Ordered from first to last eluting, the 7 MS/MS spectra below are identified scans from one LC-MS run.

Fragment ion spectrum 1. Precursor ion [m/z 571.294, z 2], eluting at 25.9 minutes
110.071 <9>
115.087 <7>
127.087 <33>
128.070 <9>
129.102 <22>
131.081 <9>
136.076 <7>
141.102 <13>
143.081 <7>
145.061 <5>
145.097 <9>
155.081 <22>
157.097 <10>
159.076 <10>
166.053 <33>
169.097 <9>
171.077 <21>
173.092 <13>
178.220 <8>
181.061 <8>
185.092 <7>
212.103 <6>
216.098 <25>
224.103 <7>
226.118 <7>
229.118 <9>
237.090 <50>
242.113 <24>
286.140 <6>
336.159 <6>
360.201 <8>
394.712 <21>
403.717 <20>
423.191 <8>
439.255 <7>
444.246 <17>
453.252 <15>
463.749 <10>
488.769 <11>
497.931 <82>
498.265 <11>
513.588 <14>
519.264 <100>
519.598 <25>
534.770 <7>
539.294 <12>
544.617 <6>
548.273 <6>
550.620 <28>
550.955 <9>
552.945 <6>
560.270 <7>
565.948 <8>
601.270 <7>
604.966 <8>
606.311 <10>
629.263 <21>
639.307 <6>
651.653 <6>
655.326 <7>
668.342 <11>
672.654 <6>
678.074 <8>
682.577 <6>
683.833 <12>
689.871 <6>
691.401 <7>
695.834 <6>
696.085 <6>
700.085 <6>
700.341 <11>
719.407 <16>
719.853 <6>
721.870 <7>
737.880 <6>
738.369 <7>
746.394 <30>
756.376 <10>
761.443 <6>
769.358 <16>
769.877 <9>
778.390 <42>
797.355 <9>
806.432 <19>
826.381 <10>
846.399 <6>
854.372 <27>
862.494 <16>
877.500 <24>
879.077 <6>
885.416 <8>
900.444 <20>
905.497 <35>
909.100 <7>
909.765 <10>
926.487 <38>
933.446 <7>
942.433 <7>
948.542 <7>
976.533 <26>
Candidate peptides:
* SQPRHISVAM(+15.99)	0.99
Mods: oxidation on M10 | Calculated mass: 1140.5710 Da | Explained intensity: 38% | Order not shown by the fragments: S1-Q2, P3-H5
Ions assigned: immonium H at 110.07 | y(1) at 166.05 | y(2)-CH4SO at 173.09 | b(2) at 216.10 | y(2) at 237.09 | y(3) at 336.16 | b(6)^2+ at 360.20 | b(7)-H2O^2+ at 394.71 | b(7)^2+ at 403.72 | y(4) at 423.19 | b(8)-H2O^2+ at 444.25 | b(8)^2+ at 453.25 | y(8)^2+ at 463.75 | b(9)^2+ at 488.77 | y(9)-NH3^2+ at 519.26 | p-CH4SO^2+ at 539.29 | b(5) at 606.31 | y(6)-H2O at 655.33 | b(7) at 806.43 | y(8)-CH4SO at 862.49 | a(8) at 877.50 | b(8) at 905.50 | y(8) at 926.49 | a(9) at 948.54 | b(9) at 976.53

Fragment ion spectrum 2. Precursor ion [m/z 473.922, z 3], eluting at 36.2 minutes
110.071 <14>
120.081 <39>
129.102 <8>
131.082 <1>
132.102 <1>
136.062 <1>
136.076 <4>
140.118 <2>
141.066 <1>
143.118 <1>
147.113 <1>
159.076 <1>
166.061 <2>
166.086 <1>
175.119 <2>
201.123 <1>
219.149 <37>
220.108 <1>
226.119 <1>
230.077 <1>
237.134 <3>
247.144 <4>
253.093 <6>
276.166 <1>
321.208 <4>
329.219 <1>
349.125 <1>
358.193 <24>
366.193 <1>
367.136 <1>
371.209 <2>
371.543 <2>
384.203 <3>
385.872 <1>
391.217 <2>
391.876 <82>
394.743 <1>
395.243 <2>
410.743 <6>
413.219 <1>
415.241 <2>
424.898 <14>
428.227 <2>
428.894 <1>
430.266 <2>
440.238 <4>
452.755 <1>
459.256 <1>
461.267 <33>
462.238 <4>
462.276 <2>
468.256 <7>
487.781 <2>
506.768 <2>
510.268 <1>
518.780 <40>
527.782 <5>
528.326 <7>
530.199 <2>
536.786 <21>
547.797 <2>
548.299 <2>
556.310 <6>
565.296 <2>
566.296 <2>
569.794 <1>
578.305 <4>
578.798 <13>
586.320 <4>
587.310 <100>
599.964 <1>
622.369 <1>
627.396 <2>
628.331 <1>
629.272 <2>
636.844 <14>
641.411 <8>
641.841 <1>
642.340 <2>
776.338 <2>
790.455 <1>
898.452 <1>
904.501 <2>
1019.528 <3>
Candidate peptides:
* FVHDNYVIRRT	0.99
Mods: none | Calculated mass: 1418.7419 Da | Explained intensity: 74% | Order not shown by the fragments: N5-Y6, V7-R9, R10-T11
Ions assigned: immonium H at 110.07 | immonium F at 120.08 | immonium Y at 136.08 | a(2) at 219.15 | internal DN at 230.08 | internal VH at 237.13 | b(2) at 247.14 | internal HD at 253.09 | y(2) at 276.17 | b(3)-H2O at 366.19 | internal HDN at 367.14 | b(3) at 384.20 | y(9)^3+ at 391.88 | y(6)-H2O^2+ at 395.24 | y(3)-NH3 at 415.24 | y(10)^3+ at 424.90 | y(7)-NH3^2+ at 452.76 | y(7)^2+ at 461.27 | y(8)-NH3^2+ at 510.27 | y(8)^2+ at 518.78 | y(4)-NH3 at 528.33 | internal HDNY at 530.20 | y(9)-H2O^2+ at 578.31 | y(9)-NH3^2+ at 578.80 | y(9)^2+ at 587.31 | y(5)-NH3 at 627.40 | y(10)-NH3^2+ at 628.33 | y(10)^2+ at 636.84 | b(10)-H2O^2+ at 641.84 | b(10)-NH3^2+ at 642.34 | b(6) at 776.34 | y(6)-NH3 at 790.46 | y(7)-NH3 at 904.50 | y(8)-NH3 at 1019.53

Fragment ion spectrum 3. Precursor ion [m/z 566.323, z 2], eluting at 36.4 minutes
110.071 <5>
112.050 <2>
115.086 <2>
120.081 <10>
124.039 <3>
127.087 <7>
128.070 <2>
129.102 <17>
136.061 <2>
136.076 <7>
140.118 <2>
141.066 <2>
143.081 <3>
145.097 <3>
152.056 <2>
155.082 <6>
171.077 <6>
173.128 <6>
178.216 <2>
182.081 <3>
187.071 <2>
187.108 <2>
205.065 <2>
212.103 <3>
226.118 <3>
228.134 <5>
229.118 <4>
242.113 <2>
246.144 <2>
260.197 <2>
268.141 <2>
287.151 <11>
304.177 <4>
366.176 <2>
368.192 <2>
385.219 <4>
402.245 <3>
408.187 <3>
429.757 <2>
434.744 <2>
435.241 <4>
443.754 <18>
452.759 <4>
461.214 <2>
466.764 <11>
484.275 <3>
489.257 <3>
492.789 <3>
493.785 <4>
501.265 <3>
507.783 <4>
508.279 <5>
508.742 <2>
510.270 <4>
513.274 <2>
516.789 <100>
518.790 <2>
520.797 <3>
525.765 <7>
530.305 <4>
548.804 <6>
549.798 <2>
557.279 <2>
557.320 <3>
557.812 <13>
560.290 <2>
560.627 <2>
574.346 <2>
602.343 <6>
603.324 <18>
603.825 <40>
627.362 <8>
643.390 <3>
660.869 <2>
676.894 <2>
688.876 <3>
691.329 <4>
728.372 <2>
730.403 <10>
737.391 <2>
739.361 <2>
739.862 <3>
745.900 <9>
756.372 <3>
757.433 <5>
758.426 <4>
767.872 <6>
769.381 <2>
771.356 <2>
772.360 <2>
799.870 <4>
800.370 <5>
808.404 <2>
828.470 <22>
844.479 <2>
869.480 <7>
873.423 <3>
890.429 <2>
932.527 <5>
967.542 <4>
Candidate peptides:
* FRANLQRQV	0.99
Mods: none | Calculated mass: 1130.6309 Da | Explained intensity: 28% | Order not shown by the fragments: none
Ions assigned: immonium F at 120.08 | y(2)-H2O at 228.13 | y(2)-NH3 at 229.12 | y(2) at 246.14 | b(2)-NH3 at 287.15 | b(2) at 304.18 | y(3)-NH3 at 385.22 | y(3) at 402.25 | b(7)-NH3^2+ at 435.24 | b(7)^2+ at 443.75 | y(8)-NH3^2+ at 484.28 | b(4) at 489.26 | y(8)^2+ at 492.79 | b(8)^2+ at 507.78 | y(4)-NH3 at 513.27 | y(4) at 530.31 | p-H2O^2+ at 557.32 | p-NH3^2+ at 557.81 | a(5) at 574.35 | b(5) at 602.34 | y(5) at 643.39 | b(6) at 730.40 | y(6) at 757.43 | y(7) at 828.47 | b(7)-NH3 at 869.48 | y(8)-NH3 at 967.54

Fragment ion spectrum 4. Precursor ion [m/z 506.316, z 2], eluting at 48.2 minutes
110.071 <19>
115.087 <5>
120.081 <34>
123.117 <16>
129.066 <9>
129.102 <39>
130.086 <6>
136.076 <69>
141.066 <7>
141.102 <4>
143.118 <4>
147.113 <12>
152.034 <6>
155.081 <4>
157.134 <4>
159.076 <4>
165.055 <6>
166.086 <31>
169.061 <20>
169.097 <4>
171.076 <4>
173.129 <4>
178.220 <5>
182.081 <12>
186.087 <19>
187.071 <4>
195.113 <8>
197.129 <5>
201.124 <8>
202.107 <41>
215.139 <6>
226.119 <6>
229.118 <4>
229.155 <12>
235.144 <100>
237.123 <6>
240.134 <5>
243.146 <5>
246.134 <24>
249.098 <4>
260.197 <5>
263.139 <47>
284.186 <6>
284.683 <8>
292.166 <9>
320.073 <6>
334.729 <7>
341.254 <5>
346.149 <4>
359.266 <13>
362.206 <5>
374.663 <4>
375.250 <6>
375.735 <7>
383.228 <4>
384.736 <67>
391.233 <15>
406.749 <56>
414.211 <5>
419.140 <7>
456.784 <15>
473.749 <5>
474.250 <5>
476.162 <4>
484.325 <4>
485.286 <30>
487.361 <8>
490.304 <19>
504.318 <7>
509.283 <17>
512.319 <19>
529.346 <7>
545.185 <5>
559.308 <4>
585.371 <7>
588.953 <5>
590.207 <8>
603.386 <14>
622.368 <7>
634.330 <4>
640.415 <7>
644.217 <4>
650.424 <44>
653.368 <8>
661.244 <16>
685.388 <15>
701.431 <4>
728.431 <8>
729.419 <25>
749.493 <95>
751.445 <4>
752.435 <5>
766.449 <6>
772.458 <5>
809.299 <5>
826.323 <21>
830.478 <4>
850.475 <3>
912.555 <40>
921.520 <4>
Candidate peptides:
* VYVYKVLK	0.99
Mods: none | Calculated mass: 1010.6165 Da | Explained intensity: 40% | Order not shown by the fragments: none
Ions assigned: y(1)-H2O at 129.10 | y(1)-NH3 at 130.09 | immonium Y at 136.08 | y(1) at 147.11 | a(2) at 235.14 | y(2) at 260.20 | b(2) at 263.14 | y(3)-H2O at 341.25 | y(3) at 359.27 | b(3) at 362.21 | y(6)^2+ at 375.25 | internal VYK at 391.23 | y(7)^2+ at 456.78 | y(4) at 487.36 | internal VYKV at 490.30 | internal YKVL at 504.32 | y(5) at 650.42 | b(5) at 653.37 | y(6) at 749.49 | b(6) at 752.44 | y(7) at 912.56

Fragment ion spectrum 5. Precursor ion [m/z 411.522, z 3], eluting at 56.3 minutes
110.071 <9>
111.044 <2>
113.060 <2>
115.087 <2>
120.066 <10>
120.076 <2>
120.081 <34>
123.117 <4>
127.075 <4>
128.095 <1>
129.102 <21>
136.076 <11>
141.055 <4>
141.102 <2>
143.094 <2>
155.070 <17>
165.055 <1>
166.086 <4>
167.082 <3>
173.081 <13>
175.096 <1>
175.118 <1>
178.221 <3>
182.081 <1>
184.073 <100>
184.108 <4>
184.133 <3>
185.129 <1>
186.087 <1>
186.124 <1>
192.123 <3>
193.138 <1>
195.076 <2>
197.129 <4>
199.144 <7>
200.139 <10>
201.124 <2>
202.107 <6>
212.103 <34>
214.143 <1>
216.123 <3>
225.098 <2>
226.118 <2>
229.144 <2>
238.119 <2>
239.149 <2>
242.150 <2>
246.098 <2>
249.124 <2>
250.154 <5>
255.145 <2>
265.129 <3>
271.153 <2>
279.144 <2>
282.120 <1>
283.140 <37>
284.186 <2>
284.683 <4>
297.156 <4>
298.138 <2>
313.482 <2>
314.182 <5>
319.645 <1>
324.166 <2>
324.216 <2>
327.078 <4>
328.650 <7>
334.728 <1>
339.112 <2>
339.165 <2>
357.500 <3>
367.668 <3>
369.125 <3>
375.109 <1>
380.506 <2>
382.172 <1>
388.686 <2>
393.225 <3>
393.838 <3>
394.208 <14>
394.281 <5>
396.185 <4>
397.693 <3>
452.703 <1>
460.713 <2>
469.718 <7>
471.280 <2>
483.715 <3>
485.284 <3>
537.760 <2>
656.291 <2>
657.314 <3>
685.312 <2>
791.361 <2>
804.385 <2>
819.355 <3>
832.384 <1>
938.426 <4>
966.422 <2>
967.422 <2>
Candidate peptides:
* GSHSMRYFFT	0.95
Mods: none | Calculated mass: 1231.5444 Da | Explained intensity: 17% | Order not shown by the fragments: G1-H3, S4-R6
Ions assigned: immonium H at 110.07 | y(1) at 120.07 | immonium F at 120.08 | immonium Y at 136.08 | y(2)-H2O at 249.12 | b(3) at 282.12 | b(6)-H2O^2+ at 319.65 | b(6)^2+ at 328.65 | b(8)^2+ at 483.72 | b(6) at 656.29 | a(7) at 791.36 | b(7) at 819.36 | a(8) at 938.43 | b(8) at 966.42 | b(8) iso1 at 967.42

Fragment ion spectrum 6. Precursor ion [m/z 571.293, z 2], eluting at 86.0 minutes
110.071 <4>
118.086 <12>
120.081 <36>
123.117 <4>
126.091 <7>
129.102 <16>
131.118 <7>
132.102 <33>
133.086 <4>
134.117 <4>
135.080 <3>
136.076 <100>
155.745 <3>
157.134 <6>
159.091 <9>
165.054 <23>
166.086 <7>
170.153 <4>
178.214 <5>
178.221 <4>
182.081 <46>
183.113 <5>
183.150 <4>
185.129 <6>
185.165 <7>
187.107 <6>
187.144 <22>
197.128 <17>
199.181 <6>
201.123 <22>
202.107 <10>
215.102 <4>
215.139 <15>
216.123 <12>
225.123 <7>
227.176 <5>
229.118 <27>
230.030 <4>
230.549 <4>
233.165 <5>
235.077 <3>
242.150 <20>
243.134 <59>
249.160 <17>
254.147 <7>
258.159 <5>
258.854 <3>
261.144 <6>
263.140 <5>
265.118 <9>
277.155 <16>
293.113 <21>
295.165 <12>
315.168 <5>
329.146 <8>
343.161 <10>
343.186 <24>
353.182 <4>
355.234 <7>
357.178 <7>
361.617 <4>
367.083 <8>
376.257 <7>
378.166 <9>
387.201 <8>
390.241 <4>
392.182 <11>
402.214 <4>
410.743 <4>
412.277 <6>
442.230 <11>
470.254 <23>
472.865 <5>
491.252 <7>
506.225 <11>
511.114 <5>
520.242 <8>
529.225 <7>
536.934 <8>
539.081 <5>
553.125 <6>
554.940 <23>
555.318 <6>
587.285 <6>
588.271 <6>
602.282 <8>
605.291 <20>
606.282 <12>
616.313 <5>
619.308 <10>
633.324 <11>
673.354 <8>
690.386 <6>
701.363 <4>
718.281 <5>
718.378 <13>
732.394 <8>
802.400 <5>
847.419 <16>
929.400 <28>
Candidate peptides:
* LQLDYVDLY	0.99
Mods: none | Calculated mass: 1140.5703 Da | Explained intensity: 25% | Order not shown by the fragments: L1-Q2, D4-Y5
Ions assigned: immonium Y at 136.08 | y(1) at 182.08 | b(2)-NH3 at 225.12 | b(2) at 242.15 | y(2)-H2O at 277.16 | y(2) at 295.17 | b(3) at 355.23 | internal QLD at 357.18 | internal DYV at 378.17 | y(3)-H2O at 392.18 | y(4)-H2O at 491.25 | internal QLDY at 520.24 | b(5) at 633.32 | b(6) at 732.39 | b(7) at 847.42

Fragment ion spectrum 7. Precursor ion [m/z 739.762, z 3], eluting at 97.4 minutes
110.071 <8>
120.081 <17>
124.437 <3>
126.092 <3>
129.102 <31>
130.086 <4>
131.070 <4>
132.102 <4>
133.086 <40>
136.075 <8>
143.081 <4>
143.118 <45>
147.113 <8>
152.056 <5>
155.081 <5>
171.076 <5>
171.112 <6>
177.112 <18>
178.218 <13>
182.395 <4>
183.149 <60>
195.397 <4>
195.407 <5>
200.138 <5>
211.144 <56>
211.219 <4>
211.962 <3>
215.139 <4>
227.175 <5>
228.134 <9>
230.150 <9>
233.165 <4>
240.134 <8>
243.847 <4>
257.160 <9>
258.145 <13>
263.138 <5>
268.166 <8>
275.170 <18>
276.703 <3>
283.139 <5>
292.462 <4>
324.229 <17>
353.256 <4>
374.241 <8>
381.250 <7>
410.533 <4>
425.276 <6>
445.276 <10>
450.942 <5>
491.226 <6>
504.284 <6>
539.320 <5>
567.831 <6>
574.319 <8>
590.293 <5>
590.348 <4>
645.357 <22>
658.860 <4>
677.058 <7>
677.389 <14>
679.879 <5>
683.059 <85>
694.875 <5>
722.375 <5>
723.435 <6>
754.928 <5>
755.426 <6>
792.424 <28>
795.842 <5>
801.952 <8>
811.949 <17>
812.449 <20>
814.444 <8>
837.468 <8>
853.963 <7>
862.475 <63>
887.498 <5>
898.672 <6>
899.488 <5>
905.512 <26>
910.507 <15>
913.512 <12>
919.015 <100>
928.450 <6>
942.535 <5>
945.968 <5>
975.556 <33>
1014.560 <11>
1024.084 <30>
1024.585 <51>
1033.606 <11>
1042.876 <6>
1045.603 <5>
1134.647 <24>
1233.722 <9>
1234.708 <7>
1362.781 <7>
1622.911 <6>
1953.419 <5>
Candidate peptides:
* GIPLLTNFQVTKLFAEAVQK	0.99
Mods: none | Calculated mass: 2216.2569 Da | Explained intensity: 73% | Order not shown by the fragments: G1-I2, F8-Q9
Ions assigned: immonium F at 120.08 | y(1)-H2O at 129.10 | y(1)-NH3 at 130.09 | a(2) at 143.12 | y(1) at 147.11 | b(2) at 171.11 | internal IP-CO at 183.15 | internal QV-CO at 200.14 | internal IP at 211.14 | internal LT at 215.14 | internal LL at 227.18 | internal QV at 228.13 | internal TK at 230.15 | y(2)-H2O at 257.16 | y(2)-NH3 at 258.15 | b(3) at 268.17 | y(2) at 275.17 | internal IPL at 324.23 | a(4) at 353.26 | y(3) at 374.24 | b(4) at 381.25 | internal PLLT at 425.28 | y(4) at 445.28 | internal TNFQ at 491.23 | internal PLLTN at 539.32 | y(10)^2+ at 567.83 | y(5) at 574.32 | y(6) at 645.36 | y(18)^3+ at 683.06 | y(13)^2+ at 754.93 | y(13)^2+ iso1 at 755.43 | y(7) at 792.42 | y(14)^2+ at 811.95 | y(14)^2+ iso1 at 812.45 | y(15)-NH3^2+ at 853.96 | y(15)^2+ at 862.48 | y(8)-H2O at 887.50 | y(8) at 905.51 | y(16)-NH3^2+ at 910.51 | b(17)-H2O^2+ at 913.51 | y(16)^2+ at 919.02 | y(17)^2+ at 975.56 | y(18)^2+ at 1024.08 | y(18)^2+ iso1 at 1024.59 | y(9) at 1033.61 | y(10) at 1134.65 | y(11) at 1233.72

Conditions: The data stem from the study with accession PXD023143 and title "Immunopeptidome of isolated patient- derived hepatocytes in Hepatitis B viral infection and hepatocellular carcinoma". Sample: Homo sapiens. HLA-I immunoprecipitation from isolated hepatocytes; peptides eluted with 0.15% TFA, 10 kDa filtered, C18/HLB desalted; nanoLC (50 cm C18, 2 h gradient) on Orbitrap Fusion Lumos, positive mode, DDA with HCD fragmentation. Sample conditions: extract: HLA-I bound peptides (immunoprecipitation). The peptides went into the measurement without being digested by a protease. The spectra come from Orbitrap Fusion Lumos, and fragmentation was by HCD.